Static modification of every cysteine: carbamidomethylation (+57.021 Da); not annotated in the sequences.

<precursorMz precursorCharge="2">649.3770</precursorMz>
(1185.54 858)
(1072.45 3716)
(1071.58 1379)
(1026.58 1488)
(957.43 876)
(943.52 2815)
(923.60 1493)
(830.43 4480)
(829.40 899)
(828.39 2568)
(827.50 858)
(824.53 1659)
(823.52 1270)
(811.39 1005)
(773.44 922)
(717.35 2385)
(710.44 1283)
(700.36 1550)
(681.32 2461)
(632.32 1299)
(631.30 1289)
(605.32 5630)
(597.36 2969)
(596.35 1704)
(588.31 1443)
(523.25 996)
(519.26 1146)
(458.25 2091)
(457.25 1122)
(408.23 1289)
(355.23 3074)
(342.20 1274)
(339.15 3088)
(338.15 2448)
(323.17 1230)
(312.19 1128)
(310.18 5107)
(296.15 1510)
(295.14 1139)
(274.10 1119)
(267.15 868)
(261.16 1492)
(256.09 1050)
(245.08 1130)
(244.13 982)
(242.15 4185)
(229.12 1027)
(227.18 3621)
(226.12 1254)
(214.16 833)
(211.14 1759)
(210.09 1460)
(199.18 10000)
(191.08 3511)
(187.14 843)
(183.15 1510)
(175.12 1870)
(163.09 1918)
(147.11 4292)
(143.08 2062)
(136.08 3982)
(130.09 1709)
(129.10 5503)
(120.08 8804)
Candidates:
#1 LLQIIEAENVR - 99%
Modifications: none; Calculated monoisotopic mass: 1296.7402 Da; Mass error: -0.5 ppm; Intensity explained: 23%; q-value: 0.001; Protein: Replication factor C subunit 4 (RFC4, A0ABP0BU77); Location: 201-211; Stretches of unproven order: A7-V10
Assigned peaks: y1 (175.12), a2 (199.18), b2 (227.18), b3 (355.23), y5 (588.31), b6 (710.44), y6 (717.35), y7 (830.43), y8 (943.52), y9 (1071.58)
Likely interfering peptide: LLDEFGTDFNK/2 at m/z 649.82, with y1 (147.11), y2 (261.16), b3 (342.20), y3 (408.23), y4 (523.25), y6 (681.32), y7 (828.39), y8 (957.43), y10 (1185.54)

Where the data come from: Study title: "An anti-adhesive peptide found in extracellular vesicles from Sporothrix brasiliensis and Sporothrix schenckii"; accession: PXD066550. Material from Sporothrix sp. was analysed. Cleaved with trypsin. These are HCD spectra acquired on Orbitrap Exploris 480.